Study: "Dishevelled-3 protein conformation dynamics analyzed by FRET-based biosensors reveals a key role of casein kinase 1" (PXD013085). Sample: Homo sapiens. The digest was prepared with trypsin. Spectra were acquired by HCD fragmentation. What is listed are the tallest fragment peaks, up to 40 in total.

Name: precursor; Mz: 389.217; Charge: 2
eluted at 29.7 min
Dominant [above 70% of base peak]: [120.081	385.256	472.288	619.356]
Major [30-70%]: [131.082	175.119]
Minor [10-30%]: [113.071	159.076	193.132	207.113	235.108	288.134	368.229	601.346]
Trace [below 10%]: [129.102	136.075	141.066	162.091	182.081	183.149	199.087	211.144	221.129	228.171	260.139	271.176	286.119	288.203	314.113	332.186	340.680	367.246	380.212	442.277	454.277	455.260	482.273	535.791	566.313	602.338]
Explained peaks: 175.119 [y(1)+], 288.203 [y(2)+], 385.256 [y(3)+], 472.288 [y(4)+], 619.356 [y(5)+], 159.076 [b(2)+], 271.176 [y(2)-NH3+], 367.246 [y(3)-H2O+], 368.229 [y(3)-NH3+], 454.277 [y(4)-H2O+], 455.260 [y(4)-NH3+], 601.346 [y(5)-H2O+], 141.066 [b(2)-H2O+], 288.134 [b(3)-H2O+], 131.082 [a(2)+], 380.212 [precursor-H2O++], 183.149 [int. PL-CO], 207.113 [int. FS-CO], 211.144 [int. PL], 235.108 [int. FS], 120.081 [imm F]
Candidate sequences:
* GTFSPLR [almost certain, 99%]
Elemental formula: C35H56N10O10
Intensity explained: 84%
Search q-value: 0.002
Taxon: Homo sapiens
Measured neutral mass: 776.419 Da
Order not shown by the fragments: G1-T2